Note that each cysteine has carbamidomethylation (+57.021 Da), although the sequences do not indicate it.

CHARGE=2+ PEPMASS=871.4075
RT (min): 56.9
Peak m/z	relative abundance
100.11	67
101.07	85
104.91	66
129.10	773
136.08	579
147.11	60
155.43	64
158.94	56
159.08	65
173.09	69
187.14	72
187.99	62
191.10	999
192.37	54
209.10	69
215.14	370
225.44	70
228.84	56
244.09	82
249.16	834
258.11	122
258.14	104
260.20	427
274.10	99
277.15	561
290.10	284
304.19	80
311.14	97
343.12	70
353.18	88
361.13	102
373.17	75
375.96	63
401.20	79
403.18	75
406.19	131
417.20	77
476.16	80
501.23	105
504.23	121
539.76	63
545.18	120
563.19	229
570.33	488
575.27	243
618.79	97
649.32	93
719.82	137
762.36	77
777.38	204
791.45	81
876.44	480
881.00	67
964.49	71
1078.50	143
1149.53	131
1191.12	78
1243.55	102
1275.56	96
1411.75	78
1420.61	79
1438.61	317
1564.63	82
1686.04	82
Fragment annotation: 191.10 y2; 249.16 a2; 136.08 imm. Y; 277.15 b2; 876.44 b7; 215.14 LT internal; 1438.61 b13; 290.10 SSD internal; 575.27 b10^2+; 777.38 b6; 1078.50 b9; 719.82 b13^2+; 406.19 b3; 1149.53 b10; 501.23 EKDQ internal; 258.14 EK internal; 361.13 SDAS internal; 274.10 SDA internal; 618.79 b11^2+; 649.32 b5; 101.07 imm. Q; 244.09 DQ internal; 304.19 y3; 401.20 y4-H2O; 1420.61 b13-H2O; 417.20 SDLT internal; 403.18 SSDL internal; 373.17 EKD internal; 187.14 LT-CO internal; 173.09 y2-H2O; 159.08 AS internal; 539.76 b9^2+
Likeliest peptide: LYEKDQVSDASSDLTA, probability 99%
PTMs: none
Molecular formula: C73H116N18O31
Precursor error: -2.8 ppm
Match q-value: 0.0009
Species: Equus caballus
Neutral mass: 1740.800 Da
Termini: one end was not made by the enzyme
Stretches of unproven order: L1-Y2, K4-D5, S8-D9, S12-D13, T15-A16

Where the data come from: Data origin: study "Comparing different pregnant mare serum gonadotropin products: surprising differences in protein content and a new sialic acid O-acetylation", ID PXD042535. Organism of origin: Equus caballus. Conditions of this sample: material: pregnant mare serum gonadotropin product; product: company D. The sample was digested using trypsin. Data were collected on Q Exactive.